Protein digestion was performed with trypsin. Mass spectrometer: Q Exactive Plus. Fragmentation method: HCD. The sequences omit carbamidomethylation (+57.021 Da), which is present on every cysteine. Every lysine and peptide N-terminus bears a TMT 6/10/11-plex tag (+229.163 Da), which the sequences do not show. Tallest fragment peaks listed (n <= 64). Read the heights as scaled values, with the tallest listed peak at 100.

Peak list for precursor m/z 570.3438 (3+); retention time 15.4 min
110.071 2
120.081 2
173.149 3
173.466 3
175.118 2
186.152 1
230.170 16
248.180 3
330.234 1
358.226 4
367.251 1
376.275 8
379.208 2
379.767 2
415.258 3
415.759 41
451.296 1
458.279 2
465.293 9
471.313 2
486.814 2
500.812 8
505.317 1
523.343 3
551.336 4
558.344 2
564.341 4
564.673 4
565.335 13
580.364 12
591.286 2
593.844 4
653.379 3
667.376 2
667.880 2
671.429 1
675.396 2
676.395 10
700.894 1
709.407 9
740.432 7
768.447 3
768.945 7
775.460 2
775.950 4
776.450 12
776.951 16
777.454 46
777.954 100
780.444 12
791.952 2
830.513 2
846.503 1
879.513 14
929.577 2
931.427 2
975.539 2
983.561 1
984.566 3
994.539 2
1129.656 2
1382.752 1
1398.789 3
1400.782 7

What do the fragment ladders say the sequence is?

The neutral mass of the precursor (m/z 570.3438, 3+) is 1708.010 Da.

y ladder (C-terminus first), start = water + proton (19.018):
y1 376.275: +357.257 = K(+229.16)
y2 523.343: +147.068 = F
y3 580.364: +57.021 = G
y4 709.407: +129.043 = E
y5 780.444: +71.037 = A
y6 879.513: +99.069 = V
y7 994.539: +115.026 = D
Subtract the last y ion from the whole peptide (MH+): 714.48 = a mass that would fit K(+229.16) + Q, after taking off the terminal +229.16

b ions in order from the N-terminus, measured from a proton (1.007):
b1 358.226: +357.219 = Q with the terminal +229.16
b3 830.513: +472.287 = a mass that would fit D + K(+229.16)
b4 929.577: +99.064 = V
b6 1129.656: +200.079 = a mass that would fit A + E
Taking water and the last b ion from MH+ leaves 561.35 = an unresolved gap

Between the cleavages of b 358.226 and y 994.539, by the precursor mass: 357.26 = K(+229.16)

The peptide comes out as QKDVAEGFK, calculated mass 1708.013 Da.

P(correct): 99%
Peak identities: immonium F (120.081); cleaved tag (230.170); a1+ (330.234); b1+ (358.226); y1+ (376.275); b3++ (415.759); b4++ (465.293); b5++ (500.812); y2+ (523.343); p-H2O+++ (564.341); p-NH3+++ (564.673); b6++ (565.335); y3+ (580.364); b7++ (593.844); b8++ (667.376); b8++ 13C (667.880); y8++ (676.395); y4+ (709.407); y5+ (780.444); b3+ (830.513); y6+ (879.513); b4+ (929.577); y7+ (994.539); b6+ (1129.656)